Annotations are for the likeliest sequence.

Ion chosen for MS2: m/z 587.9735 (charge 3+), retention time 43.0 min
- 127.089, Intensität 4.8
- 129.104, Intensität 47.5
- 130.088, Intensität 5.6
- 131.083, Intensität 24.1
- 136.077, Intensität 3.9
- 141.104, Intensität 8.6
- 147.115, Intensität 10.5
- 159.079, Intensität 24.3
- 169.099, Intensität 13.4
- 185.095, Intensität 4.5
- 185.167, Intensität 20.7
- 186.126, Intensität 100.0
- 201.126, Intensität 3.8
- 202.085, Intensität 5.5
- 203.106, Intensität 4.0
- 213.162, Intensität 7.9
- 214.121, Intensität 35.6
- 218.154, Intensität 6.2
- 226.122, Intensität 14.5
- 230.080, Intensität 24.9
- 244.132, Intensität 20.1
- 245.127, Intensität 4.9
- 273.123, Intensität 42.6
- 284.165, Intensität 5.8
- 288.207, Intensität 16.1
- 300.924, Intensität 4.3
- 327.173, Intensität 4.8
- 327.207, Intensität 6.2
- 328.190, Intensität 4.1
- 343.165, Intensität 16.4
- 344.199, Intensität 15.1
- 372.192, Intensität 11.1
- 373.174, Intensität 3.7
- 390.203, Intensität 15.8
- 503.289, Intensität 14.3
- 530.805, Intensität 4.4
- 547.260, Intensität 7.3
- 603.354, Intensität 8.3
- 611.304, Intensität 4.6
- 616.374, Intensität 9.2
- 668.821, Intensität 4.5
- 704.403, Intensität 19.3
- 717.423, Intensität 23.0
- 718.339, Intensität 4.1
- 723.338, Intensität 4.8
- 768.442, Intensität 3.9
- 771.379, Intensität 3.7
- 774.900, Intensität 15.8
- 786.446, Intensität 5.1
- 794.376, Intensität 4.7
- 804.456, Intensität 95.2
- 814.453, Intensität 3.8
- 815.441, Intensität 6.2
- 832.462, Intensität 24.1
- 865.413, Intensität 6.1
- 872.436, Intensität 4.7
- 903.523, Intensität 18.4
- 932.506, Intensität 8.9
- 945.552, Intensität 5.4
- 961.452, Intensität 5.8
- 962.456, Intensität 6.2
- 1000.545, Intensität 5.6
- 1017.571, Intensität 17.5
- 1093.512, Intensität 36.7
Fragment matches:
129.104	y1-H2O+
130.088	y1-NH3+
147.115	y1+
186.126	a2+
201.126	y2-NH3+
214.121	b2+
218.154	y2+
327.207	b3+
328.190	internal LVD
547.260	y10++
611.304	y11++
668.821	y12++
723.338	y6+
774.900	y14++
794.376	y7+
865.413	y8+
1093.512	y10+
Leading candidate: NVLVDKPMAANFDEAK
Confidence in the match: near certain, 99%
Other possibilities: n/a
Formula: C77H124N20O25S | Theoretical neutral mass: 1760.8767 Da | Precursor error: +12.4 ppm | Intensity explained: 33%
Probable co-eluting peptide: SANVSTLLNEK, charge 2, m/z 588.33; its peaks: b2+ 159.079, b3+ 273.123, b4+ 372.192, y3+ 390.203, y4+ 503.289, y5+ 616.374, y6+ 717.423, b8+ 786.446, y7+ 804.456, y8+ 903.523, y9+ 1017.571

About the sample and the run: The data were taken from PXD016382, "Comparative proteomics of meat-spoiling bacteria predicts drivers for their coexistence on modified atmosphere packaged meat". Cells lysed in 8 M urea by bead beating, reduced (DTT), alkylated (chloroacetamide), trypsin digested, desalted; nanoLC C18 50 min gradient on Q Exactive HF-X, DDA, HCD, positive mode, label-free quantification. The sample: material: bacterial cells; medium: meat simulation medium; time: exponential growth phase. Protease: trypsin. How were the spectra acquired? On Q Exactive HF-X, using HCD.